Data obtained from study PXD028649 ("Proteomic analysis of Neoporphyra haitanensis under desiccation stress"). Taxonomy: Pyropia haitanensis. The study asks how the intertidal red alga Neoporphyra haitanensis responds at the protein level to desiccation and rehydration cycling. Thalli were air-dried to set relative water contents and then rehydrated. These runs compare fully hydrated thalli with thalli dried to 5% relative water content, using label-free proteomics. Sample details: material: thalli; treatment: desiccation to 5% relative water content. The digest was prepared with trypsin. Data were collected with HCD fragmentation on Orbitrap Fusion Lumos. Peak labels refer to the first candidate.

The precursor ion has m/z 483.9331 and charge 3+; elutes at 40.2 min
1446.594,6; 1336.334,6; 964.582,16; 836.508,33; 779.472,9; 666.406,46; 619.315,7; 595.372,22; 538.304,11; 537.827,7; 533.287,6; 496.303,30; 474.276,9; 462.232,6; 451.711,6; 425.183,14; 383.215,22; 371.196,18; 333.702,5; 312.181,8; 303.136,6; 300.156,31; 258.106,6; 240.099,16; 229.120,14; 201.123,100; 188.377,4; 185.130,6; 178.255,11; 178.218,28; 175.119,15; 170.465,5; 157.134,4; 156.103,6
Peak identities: 157.134 internal LA-CO, 175.119 y1, 185.130 internal LA, 201.123 a2, 229.120 b2, 312.181 y2, 333.702 y6++, 371.196 internal IEQ, 383.215 y3, 474.276 y9-NH3++, 496.303 y4, 538.304 y10-NH3++, 595.372 y5, 666.406 y6, 836.508 y8, 964.582 y9
Interpretation: DIEQQGLAVLAHR
P(correct): 99%
PTMs: none; Formula: C62H104N20O20; Monoisotopic mass: 1448.7736 Da; Precursor error: +2.7 ppm; Explained intensity: 67%; Bond coverage: 9 of 12; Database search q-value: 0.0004; Precursor neutral mass: 1448.777 Da; Residues whose order the peaks leave open: D1-I2, E3-Q4, G6-L7